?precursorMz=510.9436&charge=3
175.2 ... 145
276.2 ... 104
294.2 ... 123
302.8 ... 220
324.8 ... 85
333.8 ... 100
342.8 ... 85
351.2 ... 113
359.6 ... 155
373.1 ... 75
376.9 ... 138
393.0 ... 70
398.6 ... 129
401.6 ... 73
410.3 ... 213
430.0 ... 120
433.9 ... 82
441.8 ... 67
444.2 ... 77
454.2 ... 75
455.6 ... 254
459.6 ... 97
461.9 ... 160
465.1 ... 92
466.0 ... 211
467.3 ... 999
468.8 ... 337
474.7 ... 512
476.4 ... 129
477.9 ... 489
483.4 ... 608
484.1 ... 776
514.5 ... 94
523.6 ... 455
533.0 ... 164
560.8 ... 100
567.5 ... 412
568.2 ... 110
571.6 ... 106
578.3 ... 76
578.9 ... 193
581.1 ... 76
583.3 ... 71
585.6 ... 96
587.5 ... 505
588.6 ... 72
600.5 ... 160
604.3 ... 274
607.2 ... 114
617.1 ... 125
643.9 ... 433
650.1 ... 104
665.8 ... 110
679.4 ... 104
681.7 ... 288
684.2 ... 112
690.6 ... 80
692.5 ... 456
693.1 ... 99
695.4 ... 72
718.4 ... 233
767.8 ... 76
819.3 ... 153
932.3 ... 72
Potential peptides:
  M[Oxidation]PLKLLTNHYER - very strong, 99%
Modifications: oxidation on M1
Calculated mass: 1529.8024 Da
Precursor error: +4.3 ppm
Identified fragments:
175.2 ... 145 "y(1)"
276.2 ... 104 "?"
294.2 ... 123 "?"
302.8 ... 220 "y(4)(2+)"
324.8 ... 85 "?"
333.8 ... 100 "?"
342.8 ... 85 "?"
351.2 ... 113 "?"
359.6 ... 155 "?"
373.1 ... 75 "?"
376.9 ... 138 "?"
393.0 ... 70 "?"
398.6 ... 129 "?"
401.6 ... 73 "?"
410.3 ... 213 "y(6)(2+)"
430.0 ... 120 "?"
433.9 ... 82 "?"
441.8 ... 67 "?"
444.2 ... 77 "?"
454.2 ... 75 "?"
455.6 ... 254 "?"
459.6 ... 97 "?"
461.9 ... 160 "?"
465.1 ... 92 "?"
466.0 ... 211 "?"
467.3 ... 999 "y(3)"
468.8 ... 337 "?"
474.7 ... 512 "?"
476.4 ... 129 "?"
477.9 ... 489 "?"
483.4 ... 608 "?"
484.1 ... 776 "?"
514.5 ... 94 "?"
523.6 ... 455 "y(8)(2+)"
533.0 ... 164 "b(9)(2+)"
560.8 ... 100 "?"
567.5 ... 412 "?"
568.2 ... 110 "?"
571.6 ... 106 "?"
578.3 ... 76 "y(9)-18(2+)"
578.9 ... 193 "?"
581.1 ... 76 "?"
583.3 ... 71 "?"
585.6 ... 96 "?"
587.5 ... 505 "y(9)(2+)"
588.6 ... 72 "?"
600.5 ... 160 "?"
604.3 ... 274 "y(4)"
607.2 ... 114 "?"
617.1 ... 125 "?"
643.9 ... 433 "y(10)(2+)"
650.1 ... 104 "?"
665.8 ... 110 "?"
679.4 ... 104 "?"
681.7 ... 288 "?"
684.2 ... 112 "?"
690.6 ... 80 "?"
692.5 ... 456 "y(11)(2+)"
693.1 ... 99 "?"
695.4 ... 72 "b(6)-17"
718.4 ... 233 "y(5)"
767.8 ... 76 "?"
819.3 ... 153 "y(6)"
932.3 ... 72 "?"

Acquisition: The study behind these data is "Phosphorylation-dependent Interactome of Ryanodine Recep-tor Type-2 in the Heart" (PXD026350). Species: Mus musculus. Experimental condition: material: heart ventricle lysate. Digestion enzyme: trypsin. Acquisition details: instrument LTQ Orbitrap Discovery, fragmentation CID. The fragment scans are low resolution (about ±0.5 m/z).